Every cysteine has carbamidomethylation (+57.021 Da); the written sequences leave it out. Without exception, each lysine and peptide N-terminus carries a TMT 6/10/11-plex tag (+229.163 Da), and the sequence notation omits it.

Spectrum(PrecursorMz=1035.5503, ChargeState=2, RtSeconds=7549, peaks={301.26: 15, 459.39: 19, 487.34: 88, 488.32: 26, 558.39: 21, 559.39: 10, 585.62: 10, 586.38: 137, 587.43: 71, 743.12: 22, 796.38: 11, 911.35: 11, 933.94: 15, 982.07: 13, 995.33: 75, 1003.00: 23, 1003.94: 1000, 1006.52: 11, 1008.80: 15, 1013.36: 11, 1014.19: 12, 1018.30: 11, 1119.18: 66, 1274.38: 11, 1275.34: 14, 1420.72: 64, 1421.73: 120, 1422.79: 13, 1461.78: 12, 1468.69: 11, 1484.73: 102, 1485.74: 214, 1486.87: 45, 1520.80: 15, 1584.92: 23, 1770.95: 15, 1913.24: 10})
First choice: AWVPINNCYLM[Oxidation]SK [90%]
Modifications: oxidation on M11; Monoisotopic mass: 2069.0844 Da; Mass error: +0.8 ppm; Explained intensity: 20%; Bond coverage: 3 of 12; Source protein: MYND-type zinc finger-containing chromatin reader ZMYND8 (ZMYND8, Q9ULU4); Location: 314-326; Taxon: Homo sapiens; Observed mass: 2069.086 Da; Order taken from the database: P4-K13
Identified fragments: y10 (1484.73), y10(2+) (743.12), b1 +A (301.26), b2 +W (487.34), b3 +V (586.38), a3 (558.39), b2 13C (488.32), b3 13C (587.43)

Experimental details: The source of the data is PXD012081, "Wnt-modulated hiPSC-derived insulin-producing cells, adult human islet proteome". organism=Homo sapiens. The sample: run type: fraction series; material: hiPSC-derived pancreatic endocrine cells and adult pancreatic islets (mixed in TMT pool); extract: basic pH reversed-phase peptide fraction. The proteins were cleaved with trypsin. The spectra come from Orbitrap Fusion, and fragmentation was by CID. Fragments were measured at unit resolution, so match them within 0.5 m/z.